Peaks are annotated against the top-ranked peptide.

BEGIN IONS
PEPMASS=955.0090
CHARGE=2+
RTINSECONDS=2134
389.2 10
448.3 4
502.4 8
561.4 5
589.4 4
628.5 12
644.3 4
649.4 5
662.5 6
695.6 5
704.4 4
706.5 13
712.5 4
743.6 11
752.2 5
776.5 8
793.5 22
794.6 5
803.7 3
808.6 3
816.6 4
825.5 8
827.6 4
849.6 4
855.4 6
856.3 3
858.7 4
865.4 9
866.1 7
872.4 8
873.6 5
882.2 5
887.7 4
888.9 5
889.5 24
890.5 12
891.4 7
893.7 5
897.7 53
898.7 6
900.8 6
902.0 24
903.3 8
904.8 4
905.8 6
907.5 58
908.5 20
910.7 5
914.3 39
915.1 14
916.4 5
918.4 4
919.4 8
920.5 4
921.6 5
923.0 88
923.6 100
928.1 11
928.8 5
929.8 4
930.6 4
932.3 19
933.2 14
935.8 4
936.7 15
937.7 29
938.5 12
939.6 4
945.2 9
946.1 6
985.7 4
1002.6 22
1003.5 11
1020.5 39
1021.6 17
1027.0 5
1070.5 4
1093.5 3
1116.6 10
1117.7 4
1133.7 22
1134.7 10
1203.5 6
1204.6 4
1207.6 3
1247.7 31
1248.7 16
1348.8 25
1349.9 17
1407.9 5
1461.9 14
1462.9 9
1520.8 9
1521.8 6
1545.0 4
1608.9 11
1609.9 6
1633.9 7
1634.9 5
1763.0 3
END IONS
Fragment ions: 389.2: y3; 448.3: b3; 502.4: y4; 561.4: b4; 644.3: b5-H2O; 649.4: y5; 662.5: b5; 706.5: y6; 776.5: b6 or y7-NH3; 793.5: y7; 794.6: y7 isotope; 872.4: b7-NH3; 873.6: b7-NH3 isotope; 889.5: b7; 890.5: b7 isotope; 897.7: y15(2+); 907.5: y8; 908.5: y8 isotope; 1002.6: b8; 1003.5: b8 isotope; 1020.5: y9; 1021.6: y9 isotope; 1116.6: b9; 1117.7: b9 isotope; 1133.7: y10; 1134.7: y10 isotope; 1203.5: b10; 1204.6: b10 isotope; 1247.7: y11; 1248.7: y11 isotope; 1348.8: y12; 1349.9: y12 isotope; 1461.9: y13; 1462.9: y13 isotope; 1520.8: b13; 1521.8: b13 isotope; 1608.9: y14; 1609.9: y14 isotope; 1633.9: b14; 1634.9: b14 isotope; 1763.0: b15
Proposed sequence: DK(+57.02)M(+15.99)LTNLINSGFILEK
Assignment confidence: 0.50
Other possibilities: (+57.02)-DKM(+15.99)LTNLINSGFILEK (0.20); D(+57.02)KM(+15.99)LTNLINSGFILEK (0.05)
Too few site-determining ions to place the modification firmly.

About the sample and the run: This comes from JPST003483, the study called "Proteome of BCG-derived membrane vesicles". The sample originates from Mycobacterium tuberculosis variant bovis BCG. Sample details: strain: BCG; material: membrane vesicles; extract: SDS-PAGE in-gel tryptic digest. Digestion was done with trypsin. Run on LTQ Orbitrap Velos Pro. MS2 resolution: low (0.5 m/z tolerance).